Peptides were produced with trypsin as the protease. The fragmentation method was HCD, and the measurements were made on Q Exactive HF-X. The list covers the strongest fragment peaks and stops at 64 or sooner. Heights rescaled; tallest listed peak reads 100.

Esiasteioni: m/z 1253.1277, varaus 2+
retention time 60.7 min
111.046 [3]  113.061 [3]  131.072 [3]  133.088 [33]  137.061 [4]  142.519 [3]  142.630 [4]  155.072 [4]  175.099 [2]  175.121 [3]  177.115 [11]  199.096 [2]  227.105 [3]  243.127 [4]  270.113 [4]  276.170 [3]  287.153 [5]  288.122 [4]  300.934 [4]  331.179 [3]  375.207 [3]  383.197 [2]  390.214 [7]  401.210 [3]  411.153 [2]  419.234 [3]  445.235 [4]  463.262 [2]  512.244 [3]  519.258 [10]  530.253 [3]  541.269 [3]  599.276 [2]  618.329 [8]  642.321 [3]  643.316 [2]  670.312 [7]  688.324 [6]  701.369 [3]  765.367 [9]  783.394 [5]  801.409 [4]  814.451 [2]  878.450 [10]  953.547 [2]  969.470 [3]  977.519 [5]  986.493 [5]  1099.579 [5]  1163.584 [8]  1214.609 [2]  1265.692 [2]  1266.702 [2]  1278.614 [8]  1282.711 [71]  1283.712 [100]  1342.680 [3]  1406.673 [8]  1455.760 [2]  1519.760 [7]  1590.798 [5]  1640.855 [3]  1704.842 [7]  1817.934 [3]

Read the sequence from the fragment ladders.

The precursor has m/z 1253.1277 and charge 2+, which gives a neutral mass of 2504.241 Da.

y series, C-terminal residue first, counted from water plus a proton (19.018):
y1 175.121: +156.103 = R
y2 276.170: +101.049 = T
y3 390.214: +114.044 = N
y4 519.258: +129.044 = E
y5 618.329: +99.071 = V
y6 765.367: +147.038 = M(+15.99)
y7 878.450: +113.083 = L/I
y8 977.519: +99.069 = V
y(n) 1163.584: +186.065 = possibly W, or A + D, or E + G
y(n) 1278.614: +115.030 = D
y(n) 1406.673: +128.059 = Q
y(n) 1519.760: +113.087 = L/I
y(n) 1590.798: +71.038 = A
y(n) 1704.842: +114.044 = N
y(n) 1817.934: +113.092 = L/I
Subtracting the last y ion from MH+: 687.31 = a gap of unknown composition

From the N-terminus, the b series, with one proton (1.007) as its origin:
b(n) 288.122: +287.115 = possibly T + W
b(n) 401.210: +113.088 = L/I
b(n) 530.253: +129.043 = E
b(n) 688.324: +158.071 = possibly A + S, or G + T
b(n) 801.409: +113.085 = L/I
b(n) 986.493: +185.084 = possibly A + N, or G + Q
b(n) 1099.579: +113.086 = L/I

Reading, N- to C-terminus: {287.115}LE{158.071}LNALQD{186.065}VLM[Oxidation]VENTR (unresolved stretches are given as masses). I and L are not distinguished.

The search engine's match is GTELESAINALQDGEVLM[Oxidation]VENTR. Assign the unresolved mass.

The gap of 287.115 is GTE, calculated 287.112.
The gap of 158.071 is SA, calculated 158.069.
The gap of 186.065 is GE, calculated 186.064.
The peptide's calculated mass is 2504.206 Da.

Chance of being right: 99%
Fragment assignments: {"878.450": "y7", "519.258": "y4", "765.367": "y6", "1406.673": "y12", "1163.584": "y10", "618.329": "y5", "1278.614": "y11", "1704.842": "y15", "670.312": "b7-H2O", "1519.760": "y13", "390.214": "y3", "688.324": "b7", "977.519": "y8", "986.493": "b10", "783.394": "b8-H2O", "1590.798": "y14", "1099.579": "b11", "801.409": "b8", "270.113": "b3-H2O", "288.122": "b3", "1342.680": "y12-CH4SO", "276.170": "y2", "530.253": "b5", "512.244": "b5-H2O", "1640.855": "y15-CH4SO", "401.210": "b4", "1817.934": "y16", "175.121": "y1", "701.369": "y6-CH4SO", "969.470": "b10-NH3", "814.451": "y7-CH4SO", "1455.760": "y13-CH4SO", "383.197": "b4-H2O", "599.276": "b6-H2O", "1214.609": "y11-CH4SO"}